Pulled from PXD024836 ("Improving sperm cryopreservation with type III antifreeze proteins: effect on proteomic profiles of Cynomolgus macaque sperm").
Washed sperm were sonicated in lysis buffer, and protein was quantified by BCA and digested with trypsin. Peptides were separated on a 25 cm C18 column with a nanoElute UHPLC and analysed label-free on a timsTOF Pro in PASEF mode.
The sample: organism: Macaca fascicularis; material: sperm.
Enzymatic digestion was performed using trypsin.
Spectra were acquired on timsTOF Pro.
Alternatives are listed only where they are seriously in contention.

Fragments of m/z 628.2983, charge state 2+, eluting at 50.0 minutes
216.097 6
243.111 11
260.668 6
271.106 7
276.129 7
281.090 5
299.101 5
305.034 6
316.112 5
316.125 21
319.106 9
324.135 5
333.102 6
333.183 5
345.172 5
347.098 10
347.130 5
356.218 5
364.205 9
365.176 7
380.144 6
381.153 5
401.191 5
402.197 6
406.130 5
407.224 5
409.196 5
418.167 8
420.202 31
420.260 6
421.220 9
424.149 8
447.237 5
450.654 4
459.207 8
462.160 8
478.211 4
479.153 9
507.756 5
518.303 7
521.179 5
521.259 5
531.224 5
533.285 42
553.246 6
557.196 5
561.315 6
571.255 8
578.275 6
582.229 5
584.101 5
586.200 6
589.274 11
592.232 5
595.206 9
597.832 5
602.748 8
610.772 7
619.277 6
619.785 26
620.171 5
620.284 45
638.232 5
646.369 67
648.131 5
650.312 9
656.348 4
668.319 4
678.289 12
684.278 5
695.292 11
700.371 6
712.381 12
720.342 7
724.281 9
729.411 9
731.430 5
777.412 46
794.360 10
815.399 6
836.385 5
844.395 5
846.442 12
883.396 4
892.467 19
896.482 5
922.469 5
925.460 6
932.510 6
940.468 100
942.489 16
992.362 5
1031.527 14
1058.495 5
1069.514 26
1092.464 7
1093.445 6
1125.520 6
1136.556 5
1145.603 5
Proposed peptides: {"WEYMLLGTDK": 0.99}
Backbone bonds with an ion: 6 of 9 | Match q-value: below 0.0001 | Measured neutral mass: 1254.582 Da | Residues the ladder does not order: G7-K10
Labelled peaks:
940.468 y8
646.369 y6
777.412 y7
533.285 y5
420.202 y4
1069.514 y9
619.785 precursor-NH3^2
316.125 b2
424.149 internal EYM
402.197 y4-H2O
345.172 y3-H2O
836.385 b6
922.469 y8-H2O